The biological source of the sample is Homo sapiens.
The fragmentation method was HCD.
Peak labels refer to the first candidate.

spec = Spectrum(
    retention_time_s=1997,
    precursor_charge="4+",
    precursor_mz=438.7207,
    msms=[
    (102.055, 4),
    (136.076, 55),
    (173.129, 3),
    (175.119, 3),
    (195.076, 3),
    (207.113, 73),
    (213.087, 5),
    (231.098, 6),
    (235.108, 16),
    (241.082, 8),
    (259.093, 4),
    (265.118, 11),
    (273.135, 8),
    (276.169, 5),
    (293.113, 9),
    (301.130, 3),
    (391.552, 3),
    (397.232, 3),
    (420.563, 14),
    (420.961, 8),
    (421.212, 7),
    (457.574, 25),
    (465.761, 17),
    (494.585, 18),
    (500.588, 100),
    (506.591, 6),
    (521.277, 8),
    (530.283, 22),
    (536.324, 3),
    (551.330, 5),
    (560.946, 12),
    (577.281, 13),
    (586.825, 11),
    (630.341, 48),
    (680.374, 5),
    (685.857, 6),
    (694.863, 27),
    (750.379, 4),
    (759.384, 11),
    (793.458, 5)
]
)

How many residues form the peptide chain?
14 residues.

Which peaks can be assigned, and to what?
207.113: a2, 136.076: imm Y, 630.341: y10++, 694.863: y11++, 530.283: y8++, 465.761: y7++, 235.108: b2, 420.563: y10+++, 560.946: y13+++, 759.384: y12++, 265.118: YE-CO internal, 586.825: y9++, 293.113: YE internal, 521.277: y8-H2O++, 241.082: EE-H2O internal, 420.961: y13++++, 421.212: y13++++ M+1, 231.098: ET internal, 506.591: y12+++, 685.857: y11-H2O++, 551.330: y4, 793.458: y6, 276.169: y4++, 680.374: y5, 213.087: ET-H2O internal, 750.379: y12-H2O++, 259.093: EE internal, 102.055: imm E, 391.552: y9+++, 397.232: y6++, 175.119: y1

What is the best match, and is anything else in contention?
AYEESLEHLETFKR (confidence 0.99)